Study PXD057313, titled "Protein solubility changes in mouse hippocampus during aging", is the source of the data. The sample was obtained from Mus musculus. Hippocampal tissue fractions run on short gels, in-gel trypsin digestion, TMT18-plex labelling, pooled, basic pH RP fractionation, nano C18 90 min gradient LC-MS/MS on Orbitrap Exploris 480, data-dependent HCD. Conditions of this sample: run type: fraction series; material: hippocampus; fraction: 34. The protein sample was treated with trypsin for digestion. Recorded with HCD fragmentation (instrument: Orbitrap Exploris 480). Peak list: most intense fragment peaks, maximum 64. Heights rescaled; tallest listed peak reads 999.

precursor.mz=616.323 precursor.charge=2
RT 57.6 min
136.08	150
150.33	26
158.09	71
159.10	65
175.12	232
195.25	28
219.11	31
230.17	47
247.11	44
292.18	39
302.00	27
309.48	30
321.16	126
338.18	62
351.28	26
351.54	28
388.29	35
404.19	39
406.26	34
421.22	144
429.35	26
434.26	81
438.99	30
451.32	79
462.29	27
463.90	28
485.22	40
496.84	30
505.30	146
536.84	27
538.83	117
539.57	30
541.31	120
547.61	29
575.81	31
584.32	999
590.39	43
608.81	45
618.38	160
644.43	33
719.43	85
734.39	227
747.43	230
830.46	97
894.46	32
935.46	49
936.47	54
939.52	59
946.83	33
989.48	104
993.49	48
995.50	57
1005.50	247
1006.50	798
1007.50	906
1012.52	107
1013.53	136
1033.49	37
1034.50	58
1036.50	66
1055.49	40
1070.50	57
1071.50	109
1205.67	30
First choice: (tmtpro)-EALEM(ox)YR
Match confidence: very high
Mods: a TMTpro tag on the N-terminus and oxidation on M5
Elemental formula: C47[13C]7H87N11[15N]2O17S
Theoretical neutral mass: 1230.6239 Da
From protein: Diacylglycerol kinase zeta (Dgkz, Q80UP3)
Location: 336-342
Organism: Mus musculus
Peak annotations:
  136.08 imm. Y
  158.09 y1-NH3
  175.12 y1
  321.16 y2-NH3
  338.18 y2
  406.26 a1
  421.22 y3-CH4SO
  434.26 b1
  485.22 y3
  505.30 b2
  584.32 precursor-CH4SO++
  590.39 a3
  618.38 b3
  719.43 a4
  734.39 y6-CH4SO
  747.43 b4
  830.46 b5-CH4SO
  894.46 b5